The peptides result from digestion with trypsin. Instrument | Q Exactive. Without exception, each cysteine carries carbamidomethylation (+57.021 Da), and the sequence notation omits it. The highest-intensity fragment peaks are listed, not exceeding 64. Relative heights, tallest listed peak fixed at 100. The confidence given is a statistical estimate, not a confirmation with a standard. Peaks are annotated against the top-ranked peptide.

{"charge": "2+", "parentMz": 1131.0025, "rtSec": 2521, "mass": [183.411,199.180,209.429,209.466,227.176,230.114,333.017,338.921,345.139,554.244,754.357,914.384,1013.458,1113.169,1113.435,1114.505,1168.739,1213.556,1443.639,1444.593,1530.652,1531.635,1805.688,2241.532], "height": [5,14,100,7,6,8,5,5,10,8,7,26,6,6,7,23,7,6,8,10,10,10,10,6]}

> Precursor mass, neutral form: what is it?
In daltons, 2259.990, from (m/z − 1.00728) × 2.

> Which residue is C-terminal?
K (lysine).

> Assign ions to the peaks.
m/z 554.244: y4
m/z 754.357: y6
m/z 914.384: y7
m/z 1013.458: y8
m/z 1114.505: y9
m/z 1213.556: y10
m/z 1443.639: y12
m/z 1530.652: y13
m/z 1805.688: y15
m/z 227.176: b2
m/z 199.180: a2
m/z 230.114: internal-TGA
m/z 345.139: internal-TGAD

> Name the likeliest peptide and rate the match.
LITGADCSN[Deamidated]DVTVCSLDYEK
Probability: 95%

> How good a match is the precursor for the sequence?
Using the theoretical m/z of 1131.0010, one obtains an error of +1.3 ppm.